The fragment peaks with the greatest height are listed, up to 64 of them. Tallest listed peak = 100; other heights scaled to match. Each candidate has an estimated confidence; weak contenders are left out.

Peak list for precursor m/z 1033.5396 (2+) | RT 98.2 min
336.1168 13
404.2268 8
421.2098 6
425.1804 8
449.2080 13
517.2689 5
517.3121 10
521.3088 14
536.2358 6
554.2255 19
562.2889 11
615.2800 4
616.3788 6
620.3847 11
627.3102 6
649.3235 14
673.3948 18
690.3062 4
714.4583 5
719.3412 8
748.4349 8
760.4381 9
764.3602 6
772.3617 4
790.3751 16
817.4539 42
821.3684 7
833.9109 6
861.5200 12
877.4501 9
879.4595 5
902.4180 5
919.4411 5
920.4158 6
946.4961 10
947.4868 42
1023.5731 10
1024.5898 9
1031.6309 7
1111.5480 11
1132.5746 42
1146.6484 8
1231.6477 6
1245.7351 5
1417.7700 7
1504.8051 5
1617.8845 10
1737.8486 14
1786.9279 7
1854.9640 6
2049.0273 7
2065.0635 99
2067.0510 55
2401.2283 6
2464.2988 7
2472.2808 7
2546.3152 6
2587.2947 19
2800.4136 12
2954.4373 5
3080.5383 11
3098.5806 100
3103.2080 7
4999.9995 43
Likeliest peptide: GDYLLSGDVDGIIQVFNIK (0.99)
Modifications: none | Calculated mass: 2065.0732 Da | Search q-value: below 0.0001 | Measured neutral mass: 2065.065 Da
Peak labels:
336.1168 → b3
421.2098 → a4
449.2080 → b4
521.3088 → y4
562.2889 → b5
620.3847 → y5
649.3235 → b6
748.4349 → y6
821.3684 → b8
861.5200 → y7
902.4180 → b9-H2O
1031.6309 → y9
1146.6484 → y10
1245.7351 → y11
1417.7700 → y13
1504.8051 → y14
1617.8845 → y15

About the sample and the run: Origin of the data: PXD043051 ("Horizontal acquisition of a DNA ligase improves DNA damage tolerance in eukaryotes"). Sample species: Adineta vaga. Conditions of this sample: material: whole animal soluble protein extract. The peptides result from digestion with trypsin. Instrument: timsTOF Pro.